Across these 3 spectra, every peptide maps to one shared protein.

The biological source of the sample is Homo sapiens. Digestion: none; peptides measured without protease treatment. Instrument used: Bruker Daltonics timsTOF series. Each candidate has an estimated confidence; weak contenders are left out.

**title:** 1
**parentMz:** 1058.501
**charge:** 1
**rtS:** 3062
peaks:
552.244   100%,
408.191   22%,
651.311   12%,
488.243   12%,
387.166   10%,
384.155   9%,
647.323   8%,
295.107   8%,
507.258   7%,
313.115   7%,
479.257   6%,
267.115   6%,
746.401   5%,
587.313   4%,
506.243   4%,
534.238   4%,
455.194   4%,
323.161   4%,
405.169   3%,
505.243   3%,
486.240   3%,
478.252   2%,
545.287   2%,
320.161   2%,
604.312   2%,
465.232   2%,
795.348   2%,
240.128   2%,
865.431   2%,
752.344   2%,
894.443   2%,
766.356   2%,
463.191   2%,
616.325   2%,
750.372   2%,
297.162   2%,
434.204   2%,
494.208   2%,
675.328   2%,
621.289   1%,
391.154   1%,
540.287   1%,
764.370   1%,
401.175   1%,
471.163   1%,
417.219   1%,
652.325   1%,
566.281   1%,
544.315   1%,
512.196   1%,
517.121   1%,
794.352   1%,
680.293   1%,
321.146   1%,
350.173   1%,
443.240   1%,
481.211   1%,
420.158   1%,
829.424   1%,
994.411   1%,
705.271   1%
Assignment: MYLVPAAM[+15.9949]F, 0.99
Identified fragments: 240.128 -> int(PAA), 267.115 -> a2, 295.107 -> b2, 313.115 -> y2, 320.161 -> y3-CH4SO, 384.155 -> y3, 387.166 -> int(PAAM[+15.9949]), 408.191 -> b3, 455.194 -> y4, 479.257 -> a4, 488.243 -> y5-CH4SO, 507.258 -> b4, 552.244 -> y5, 587.313 -> y6-CH4SO, 604.312 -> b5, 651.311 -> y6, 652.325 -> y6+i, 829.424 -> b8-CH4SO

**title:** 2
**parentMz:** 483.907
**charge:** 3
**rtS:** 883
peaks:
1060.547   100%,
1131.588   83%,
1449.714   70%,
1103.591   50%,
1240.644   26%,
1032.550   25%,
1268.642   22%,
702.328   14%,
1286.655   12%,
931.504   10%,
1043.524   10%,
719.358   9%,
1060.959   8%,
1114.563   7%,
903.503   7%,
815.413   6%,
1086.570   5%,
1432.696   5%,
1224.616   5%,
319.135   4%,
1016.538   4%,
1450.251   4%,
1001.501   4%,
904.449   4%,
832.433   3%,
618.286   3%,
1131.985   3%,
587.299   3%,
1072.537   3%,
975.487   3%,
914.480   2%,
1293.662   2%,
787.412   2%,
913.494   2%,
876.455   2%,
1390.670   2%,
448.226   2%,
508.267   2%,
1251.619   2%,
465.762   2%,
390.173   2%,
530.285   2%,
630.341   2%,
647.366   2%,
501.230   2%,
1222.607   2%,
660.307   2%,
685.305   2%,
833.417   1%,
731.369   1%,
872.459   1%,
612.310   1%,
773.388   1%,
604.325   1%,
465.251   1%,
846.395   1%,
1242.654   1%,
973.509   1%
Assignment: RAYGRDIVEAHY, 0.99
Identified fragments: 319.135 -> y2, 390.173 -> y3, 448.226 -> b4, 587.299 -> b5-NH3, 604.325 -> b5, 618.286 -> y5, 702.328 -> b6-NH3, 719.358 -> b6, 731.369 -> y6, 815.413 -> b7-NH3, 832.433 -> b7, 846.395 -> y7, 903.503 -> a8, 913.494 -> b8-H2O, 914.480 -> b8-NH3, 931.504 -> b8, 1032.550 -> a9, 1043.524 -> b9-NH3, 1060.547 -> b9, 1103.591 -> a10, 1114.563 -> b10-NH3, 1131.588 -> b10, 1222.607 -> y10, 1240.644 -> a11, 1251.619 -> b11-NH3, 1268.642 -> b11, 1449.714 -> p

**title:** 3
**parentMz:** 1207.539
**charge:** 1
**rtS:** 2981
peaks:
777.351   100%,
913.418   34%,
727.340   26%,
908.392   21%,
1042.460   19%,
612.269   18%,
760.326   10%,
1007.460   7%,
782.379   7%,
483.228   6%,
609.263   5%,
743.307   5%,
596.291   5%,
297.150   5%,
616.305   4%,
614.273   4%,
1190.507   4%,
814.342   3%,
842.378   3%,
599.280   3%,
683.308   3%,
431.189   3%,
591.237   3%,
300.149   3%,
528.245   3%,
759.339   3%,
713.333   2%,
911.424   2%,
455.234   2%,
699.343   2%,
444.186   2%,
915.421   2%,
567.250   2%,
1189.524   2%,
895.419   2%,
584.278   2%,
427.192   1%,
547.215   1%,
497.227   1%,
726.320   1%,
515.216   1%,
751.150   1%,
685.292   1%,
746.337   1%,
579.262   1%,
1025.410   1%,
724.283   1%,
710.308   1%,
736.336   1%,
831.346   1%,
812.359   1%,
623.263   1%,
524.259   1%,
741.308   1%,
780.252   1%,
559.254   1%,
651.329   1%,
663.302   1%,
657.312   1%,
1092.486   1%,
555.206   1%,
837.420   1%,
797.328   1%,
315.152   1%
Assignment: AEVMPAQWEF, 0.99
Identified fragments: 297.150 -> int(PAQ), 431.189 -> b4, 444.186 -> int(QWE), 483.228 -> int(PAQW), 515.216 -> int(AQWE), 528.245 -> b5, 599.280 -> b6, 609.263 -> y4, 612.269 -> int(PAQWE), 699.343 -> a7, 710.308 -> b7-NH3, 727.340 -> b7, 759.339 -> y6-H2O, 760.326 -> y6-NH3, 777.351 -> y6, 908.392 -> y7, 913.418 -> b8, 1007.460 -> y8, 1042.460 -> b9, 1189.524 -> p-H2O, 1190.507 -> p-NH3

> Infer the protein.
Glutamine synthetase (GLUL, P15104).

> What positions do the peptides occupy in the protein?
MYLVPAAMF (77-85), RAYGRDIVEAHY (169-180), AEVMPAQWEF (195-204).

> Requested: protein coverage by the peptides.
31/373 residues (8%).